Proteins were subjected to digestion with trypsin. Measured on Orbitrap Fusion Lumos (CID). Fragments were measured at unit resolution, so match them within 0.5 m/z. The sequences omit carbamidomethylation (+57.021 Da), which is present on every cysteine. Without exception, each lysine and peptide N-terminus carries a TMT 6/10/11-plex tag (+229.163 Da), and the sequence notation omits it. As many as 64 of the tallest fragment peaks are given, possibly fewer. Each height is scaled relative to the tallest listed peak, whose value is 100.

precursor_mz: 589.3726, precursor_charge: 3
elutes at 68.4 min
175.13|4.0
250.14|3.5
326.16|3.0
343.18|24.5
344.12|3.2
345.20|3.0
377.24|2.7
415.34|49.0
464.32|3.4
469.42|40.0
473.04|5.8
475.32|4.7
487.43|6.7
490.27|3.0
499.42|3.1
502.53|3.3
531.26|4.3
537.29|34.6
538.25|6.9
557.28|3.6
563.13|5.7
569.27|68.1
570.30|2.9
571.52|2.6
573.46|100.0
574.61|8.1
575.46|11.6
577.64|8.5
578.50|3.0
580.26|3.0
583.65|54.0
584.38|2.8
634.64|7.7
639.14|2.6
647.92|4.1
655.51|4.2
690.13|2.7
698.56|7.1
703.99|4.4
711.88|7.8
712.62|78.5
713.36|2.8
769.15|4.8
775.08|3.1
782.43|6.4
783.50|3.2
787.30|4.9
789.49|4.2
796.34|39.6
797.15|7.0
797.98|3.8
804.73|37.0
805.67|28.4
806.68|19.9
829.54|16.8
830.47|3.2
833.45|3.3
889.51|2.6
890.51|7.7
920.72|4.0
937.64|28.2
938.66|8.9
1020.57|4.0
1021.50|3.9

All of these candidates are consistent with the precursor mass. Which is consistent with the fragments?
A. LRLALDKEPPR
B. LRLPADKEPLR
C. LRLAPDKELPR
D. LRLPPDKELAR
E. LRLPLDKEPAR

E
Matching b and y ions: 8 for A, 8 for B, 8 for C, 10 for D and 14 for E.

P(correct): 99%
Labelled peaks:
- y(1), 175.13
- y(3) or b(1), 343.18
- y(5)++, 415.34
- b(6)++, 469.42
- b(2), 499.42
- y(8)++, 577.64
- prec-H2O+++, 583.65
- a(3), 584.38
- b(7)++, 647.92
- y(10)++ or b(8)++, 712.62
- b(10)++, 796.34
- y(5), 829.54
- y(5) isotope, 830.47
- b(6), 937.64
- b(6) isotope, 938.66